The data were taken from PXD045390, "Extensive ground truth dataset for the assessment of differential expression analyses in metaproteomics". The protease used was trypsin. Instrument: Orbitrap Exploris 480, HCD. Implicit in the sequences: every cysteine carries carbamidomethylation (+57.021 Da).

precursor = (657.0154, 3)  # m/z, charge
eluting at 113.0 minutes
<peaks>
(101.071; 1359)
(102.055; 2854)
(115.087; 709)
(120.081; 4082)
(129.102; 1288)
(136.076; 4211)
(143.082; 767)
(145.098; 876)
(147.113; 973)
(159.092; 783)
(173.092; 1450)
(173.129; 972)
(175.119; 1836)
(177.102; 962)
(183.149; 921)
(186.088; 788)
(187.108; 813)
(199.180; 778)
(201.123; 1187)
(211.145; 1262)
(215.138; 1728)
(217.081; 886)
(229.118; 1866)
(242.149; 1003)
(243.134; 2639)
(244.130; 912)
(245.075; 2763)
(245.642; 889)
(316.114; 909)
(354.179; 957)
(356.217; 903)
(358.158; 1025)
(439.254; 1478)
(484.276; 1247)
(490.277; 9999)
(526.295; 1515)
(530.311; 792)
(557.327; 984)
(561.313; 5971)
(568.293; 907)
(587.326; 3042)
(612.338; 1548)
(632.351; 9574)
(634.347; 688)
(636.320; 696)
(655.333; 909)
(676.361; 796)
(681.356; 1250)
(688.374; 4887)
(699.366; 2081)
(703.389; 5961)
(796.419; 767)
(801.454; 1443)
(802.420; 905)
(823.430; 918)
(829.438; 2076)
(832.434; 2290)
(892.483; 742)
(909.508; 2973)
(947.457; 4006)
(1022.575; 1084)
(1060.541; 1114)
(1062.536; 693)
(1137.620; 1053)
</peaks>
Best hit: IELQQSPLLDEAAAPAFR
ID confidence: very strong
Modified residues: none
Molecular formula: C88H141N23O28
Monoisotopic mass: 1968.0316 Da
Explained intensity: 69%
Bonds covered: 14 of 17
Species: Rhizobium johnstonii
Order not fixed by the main ion series: I1-E2, P15-F17
Assigned peaks: y1 175.119, y4 490.277, y4++ 245.642, y5 561.313, y6 632.351, y7 703.389, y8 832.434, y9 947.457, y10 1060.541, b2 243.134, b3 356.217, b4 484.276, b5 612.338, b6 699.366, b7 796.419, b8 909.508, b10 1137.620, b6-H2O 681.356, b8-NH3 892.483, a2 215.138, internal-AA-CO 115.087, internal-AA 143.082, internal-PL-CO 183.149, internal-LD-CO 201.123, internal-PL 211.145, internal-DE-CO 217.081, internal-LD 229.118, internal-LQ 242.149, internal-DE 245.075, internal-DEA 316.114, internal-LDE 358.158, internal-PLLD 439.254, internal-PLLDE 568.293, immonium Q 101.071, immonium E 102.055, immonium F 120.081